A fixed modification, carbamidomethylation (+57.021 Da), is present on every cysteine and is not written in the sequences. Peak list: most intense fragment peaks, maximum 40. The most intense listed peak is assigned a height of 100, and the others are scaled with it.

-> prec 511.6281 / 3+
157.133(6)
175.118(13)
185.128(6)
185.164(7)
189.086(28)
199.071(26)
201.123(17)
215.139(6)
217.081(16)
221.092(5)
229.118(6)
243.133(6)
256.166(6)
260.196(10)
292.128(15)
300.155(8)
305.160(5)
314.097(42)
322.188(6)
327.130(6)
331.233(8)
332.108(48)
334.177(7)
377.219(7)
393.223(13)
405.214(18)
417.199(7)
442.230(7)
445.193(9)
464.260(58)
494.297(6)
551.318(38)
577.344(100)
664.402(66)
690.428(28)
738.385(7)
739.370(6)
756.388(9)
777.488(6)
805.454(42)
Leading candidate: AALEGLNSIIGYAIK - 99%
Molecular formula: C70H117N17O21; Theoretical neutral mass: 1531.8610 Da; Mass error: +1.0 ppm; Cleavages seen: 8 of 14; Order taken from the database: A1-L3, E4-G5, L6-S8, I14-K15
Fragment annotation:
157.133(6) ?
175.118(13) ?
185.128(6) ?
185.164(7) ?
189.086(28) ?
199.071(26) ?
201.123(17) ?
215.139(6) ?
217.081(16) ?
221.092(5) ?
229.118(6) ?
243.133(6) ?
256.166(6) b_3
260.196(10) y_2
292.128(15) GYA internal
300.155(8) LEG internal
305.160(5) ?
314.097(42) ?
322.188(6) ?
327.130(6) ?
331.233(8) y_3
332.108(48) ?
334.177(7) IGY internal
377.219(7) ?
393.223(13) ?
405.214(18) IGYA internal
417.199(7) ?
442.230(7) b_5
445.193(9) ?
464.260(58) ?
494.297(6) y_4
551.318(38) y_5
577.344(100) ?
664.402(66) y_6
690.428(28) ?
738.385(7) ?
739.370(6) ?
756.388(9) b_8
777.488(6) y_7
805.454(42) ?
Probably co-isolated: DTDILAAFR, 2+, precursor 511.27. Ions: y_1 = 175.118; b_2 = 217.081; y_2 = 322.188; b_3 = 332.108; y_3 = 393.223; b_4 = 445.193; y_4 = 464.260; y_5 = 577.344; y_6 = 690.428; y_7 = 805.454

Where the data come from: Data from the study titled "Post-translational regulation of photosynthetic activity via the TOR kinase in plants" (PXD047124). Biological source: Nicotiana benthamiana. Recorded for this sample: material: leaf; treatment: biotin labelling; time: 2 h; extract: streptavidin enrichment of biotinylated proteins. Digestion: trypsin. Precursors were fragmented using HCD; instrument: Q Exactive.